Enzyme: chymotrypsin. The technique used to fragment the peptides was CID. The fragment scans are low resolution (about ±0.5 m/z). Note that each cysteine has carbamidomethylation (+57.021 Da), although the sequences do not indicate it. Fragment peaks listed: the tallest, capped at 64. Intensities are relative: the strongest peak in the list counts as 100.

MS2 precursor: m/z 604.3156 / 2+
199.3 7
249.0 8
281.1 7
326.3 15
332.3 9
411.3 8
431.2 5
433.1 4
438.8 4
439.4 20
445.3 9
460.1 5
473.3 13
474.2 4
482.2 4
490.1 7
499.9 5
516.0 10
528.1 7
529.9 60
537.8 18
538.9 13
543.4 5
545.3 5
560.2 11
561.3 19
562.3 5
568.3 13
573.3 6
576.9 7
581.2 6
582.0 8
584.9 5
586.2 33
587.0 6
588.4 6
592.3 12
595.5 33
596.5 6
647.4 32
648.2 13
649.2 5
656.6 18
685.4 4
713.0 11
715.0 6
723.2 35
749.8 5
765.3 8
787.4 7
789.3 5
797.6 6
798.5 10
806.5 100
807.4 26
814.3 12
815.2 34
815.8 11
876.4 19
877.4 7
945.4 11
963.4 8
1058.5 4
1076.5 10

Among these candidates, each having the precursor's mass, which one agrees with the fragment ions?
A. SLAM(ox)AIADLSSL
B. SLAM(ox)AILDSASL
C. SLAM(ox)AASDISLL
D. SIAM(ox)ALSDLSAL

Pick C, SLAM(ox)AASDISLL. The matched b and y ions number 3 for A, 3 for B, 10 for C and 3 for D.

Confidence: high, 99%
Annotated peaks: precursor-H2O²⁺ (595.5), y6 (647.4), b6 (561.3), b9 (876.4), b10-H2O (945.4), y5 (560.2), b11 (1076.5), y3 (332.3), y4 (445.3), b10 (963.4), b9+i (877.4), b5 (490.1), b6+i (562.3), y8 (789.3), b11-H2O (1058.5)